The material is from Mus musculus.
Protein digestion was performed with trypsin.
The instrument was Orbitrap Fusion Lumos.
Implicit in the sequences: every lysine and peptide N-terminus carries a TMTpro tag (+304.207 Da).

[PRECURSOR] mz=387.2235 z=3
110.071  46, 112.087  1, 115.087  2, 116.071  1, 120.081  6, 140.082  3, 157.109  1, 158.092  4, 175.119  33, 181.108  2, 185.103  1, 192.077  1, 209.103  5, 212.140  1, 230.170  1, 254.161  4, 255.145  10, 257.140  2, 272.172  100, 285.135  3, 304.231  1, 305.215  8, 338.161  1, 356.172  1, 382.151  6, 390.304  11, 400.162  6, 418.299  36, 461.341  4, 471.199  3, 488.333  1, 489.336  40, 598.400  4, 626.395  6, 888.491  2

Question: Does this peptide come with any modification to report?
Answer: No, there is none to report.

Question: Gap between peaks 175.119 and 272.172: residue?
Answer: Taking the difference yields 97.053, in agreement with proline (P), residue mass 97.053.

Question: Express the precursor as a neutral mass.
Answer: (m/z − 1.00728) × 3 = 1158.649 Da.

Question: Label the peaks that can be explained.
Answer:
imm H	110.071
imm R-NH3	112.087
imm F	120.081
y1-H2O	157.109
y1-NH3	158.092
y1	175.119
internal AH-CO	181.108
internal AH	209.103
y2-H2O	254.161
y2-NH3	255.145
internal HF-CO	257.140
y2	272.172
internal HF	285.135
intact tag	305.215
internal AHF	356.172
a1	390.304
internal HFD	400.162
b1	418.299
a2	461.341
internal AHFD	471.199
b2	489.336
a3	598.400
b3	626.395
b5	888.491

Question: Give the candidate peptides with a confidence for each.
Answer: LAHFDPR (high)

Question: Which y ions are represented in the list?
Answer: y1 and y2.